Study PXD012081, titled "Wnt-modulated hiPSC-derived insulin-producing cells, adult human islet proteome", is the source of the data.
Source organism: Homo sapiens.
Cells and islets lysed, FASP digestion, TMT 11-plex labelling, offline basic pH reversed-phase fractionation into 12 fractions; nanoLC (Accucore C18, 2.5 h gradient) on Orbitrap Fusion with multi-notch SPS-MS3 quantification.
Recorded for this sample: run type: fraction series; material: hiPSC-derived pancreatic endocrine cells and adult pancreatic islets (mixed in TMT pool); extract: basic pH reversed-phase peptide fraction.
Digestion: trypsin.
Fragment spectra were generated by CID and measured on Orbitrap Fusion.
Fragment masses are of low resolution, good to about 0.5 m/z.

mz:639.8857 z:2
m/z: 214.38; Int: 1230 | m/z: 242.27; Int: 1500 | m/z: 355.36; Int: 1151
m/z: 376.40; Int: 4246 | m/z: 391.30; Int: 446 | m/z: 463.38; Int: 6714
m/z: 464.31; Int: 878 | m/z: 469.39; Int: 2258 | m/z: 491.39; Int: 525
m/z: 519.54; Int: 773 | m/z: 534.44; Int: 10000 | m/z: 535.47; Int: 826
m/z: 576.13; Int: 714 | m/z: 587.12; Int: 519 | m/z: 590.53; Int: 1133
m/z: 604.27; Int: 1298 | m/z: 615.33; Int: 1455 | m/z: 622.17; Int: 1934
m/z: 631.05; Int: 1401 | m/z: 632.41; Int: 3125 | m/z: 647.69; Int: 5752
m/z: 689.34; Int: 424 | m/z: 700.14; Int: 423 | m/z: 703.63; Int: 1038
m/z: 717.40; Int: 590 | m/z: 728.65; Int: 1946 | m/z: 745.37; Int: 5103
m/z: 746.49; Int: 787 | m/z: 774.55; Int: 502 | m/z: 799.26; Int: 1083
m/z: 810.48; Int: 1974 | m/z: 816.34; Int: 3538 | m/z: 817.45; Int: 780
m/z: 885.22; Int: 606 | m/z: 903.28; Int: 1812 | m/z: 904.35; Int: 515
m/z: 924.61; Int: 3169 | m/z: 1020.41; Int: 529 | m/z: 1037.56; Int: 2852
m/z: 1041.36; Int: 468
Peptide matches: no reliable match